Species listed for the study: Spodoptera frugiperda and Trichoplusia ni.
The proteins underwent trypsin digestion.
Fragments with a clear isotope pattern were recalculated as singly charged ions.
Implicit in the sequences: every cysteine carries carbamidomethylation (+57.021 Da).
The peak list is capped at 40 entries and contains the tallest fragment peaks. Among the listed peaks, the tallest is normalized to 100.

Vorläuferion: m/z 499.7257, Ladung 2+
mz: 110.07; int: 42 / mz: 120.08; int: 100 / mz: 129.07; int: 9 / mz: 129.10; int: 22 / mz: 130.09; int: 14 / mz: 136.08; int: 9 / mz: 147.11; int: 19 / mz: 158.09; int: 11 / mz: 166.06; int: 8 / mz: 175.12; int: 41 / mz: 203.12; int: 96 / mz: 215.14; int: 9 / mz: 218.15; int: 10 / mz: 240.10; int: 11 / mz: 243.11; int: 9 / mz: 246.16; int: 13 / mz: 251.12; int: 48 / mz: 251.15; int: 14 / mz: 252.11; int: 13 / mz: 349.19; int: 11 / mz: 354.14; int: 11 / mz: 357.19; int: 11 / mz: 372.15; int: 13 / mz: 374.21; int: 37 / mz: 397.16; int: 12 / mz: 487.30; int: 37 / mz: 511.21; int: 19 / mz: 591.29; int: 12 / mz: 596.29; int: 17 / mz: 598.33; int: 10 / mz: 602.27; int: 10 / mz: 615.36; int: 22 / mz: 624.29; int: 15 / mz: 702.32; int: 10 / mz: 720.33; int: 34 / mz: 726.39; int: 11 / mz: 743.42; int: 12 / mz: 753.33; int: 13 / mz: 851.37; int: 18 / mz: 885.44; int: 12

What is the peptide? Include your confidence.
1. FMENQMAK, 99%

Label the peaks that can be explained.
y_1 = 147.11; y_2 = 218.15; y_3 = 349.19; y_5 = 591.29; y_6 = 720.33; y_7 = 851.37; y_1-H2O = 129.10; y_1-NH3 = 130.09; y_6-H2O = 702.32; a_2 = 251.12; internal ENQ-H2O = 354.14; internal ENQ = 372.15; imm. F = 120.08

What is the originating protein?
Ribulose-phosphate 3-epimerase (LOC118268173, A0A9R0D2Z2, Spodoptera frugiperda), residues 153 to 160; the same sequence is also encoded elsewhere (other genes: 1).

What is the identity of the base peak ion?
The ion imm. F gives the peak at m/z 120.08; it corresponds to the immonium ion of phenylalanine.